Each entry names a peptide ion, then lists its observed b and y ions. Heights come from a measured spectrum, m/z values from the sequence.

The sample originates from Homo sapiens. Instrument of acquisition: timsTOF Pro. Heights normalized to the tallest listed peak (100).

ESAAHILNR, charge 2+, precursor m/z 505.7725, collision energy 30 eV
288.119 31 b3
289.162 28 y2
402.246 34 y3
496.215 5 b5
515.330 100 y4
609.299 6 b6
652.389 41 y5
722.383 27 b7
723.426 23 y6
794.463 26 y7
836.426 5 b8
881.495 19 y8

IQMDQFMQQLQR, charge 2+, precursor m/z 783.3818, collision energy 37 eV
242.150 74 b2
416.262 49 y3
488.217 73 b4
544.320 100 y4
672.379 51 y5
803.419 90 y6
950.488 50 y7
1022.443 65 b8
1078.546 61 y8
1193.573 10 y9
1324.614 77 y10

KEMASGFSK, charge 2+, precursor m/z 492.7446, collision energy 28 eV
389.185 32 b3
438.235 34 y4
525.267 38 y5
547.254 34 b5
596.304 100 y6
604.276 27 b6
727.344 38 y7
838.376 14 b8
856.387 55 y8